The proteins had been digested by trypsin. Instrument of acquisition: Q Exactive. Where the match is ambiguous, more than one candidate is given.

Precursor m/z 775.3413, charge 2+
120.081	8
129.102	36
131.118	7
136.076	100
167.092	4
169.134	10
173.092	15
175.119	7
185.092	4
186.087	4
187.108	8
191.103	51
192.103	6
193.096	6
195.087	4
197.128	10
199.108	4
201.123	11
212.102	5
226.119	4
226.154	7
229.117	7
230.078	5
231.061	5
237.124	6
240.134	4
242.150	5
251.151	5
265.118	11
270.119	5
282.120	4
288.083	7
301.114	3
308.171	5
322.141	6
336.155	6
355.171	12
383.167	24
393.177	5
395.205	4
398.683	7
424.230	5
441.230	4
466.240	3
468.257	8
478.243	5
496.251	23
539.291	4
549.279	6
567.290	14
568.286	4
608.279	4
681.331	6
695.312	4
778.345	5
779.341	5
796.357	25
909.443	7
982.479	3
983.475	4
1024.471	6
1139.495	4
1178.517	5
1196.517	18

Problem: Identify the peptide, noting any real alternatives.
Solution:
* TSGHLANDLDDGYTA | 99%

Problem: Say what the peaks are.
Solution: [(191.103, "y2"), (383.167, "b4"), (496.251, "b5"), (567.290, "b6"), (681.331, "b7"), (796.357, "b8"), (398.683, "b8++"), (909.443, "b9"), (1024.471, "b10"), (1139.495, "b11"), (1196.517, "b12"), (173.092, "y2-H2O"), (336.155, "y3-H2O"), (393.177, "y4-H2O"), (478.243, "b5-H2O"), (549.279, "b6-H2O"), (778.345, "b8-H2O"), (1178.517, "b12-H2O"), (355.171, "a4"), (468.257, "a5"), (539.291, "a6"), (167.092, "int. GH-CO"), (186.087, "int. AN"), (195.087, "int. GH"), (201.123, "int. DL-CO"), (229.117, "int. DL"), (230.078, "int. ND"), (231.061, "int. DD"), (237.124, "int. YT-CO"), (251.151, "int. HL"), (265.118, "int. YT"), (282.120, "int. SGH"), (288.083, "int. DDG"), (301.114, "int. AND"), (308.171, "int. GHL"), (322.141, "int. GYT"), (395.205, "int. SGHL"), (136.076, "imm(Y)")]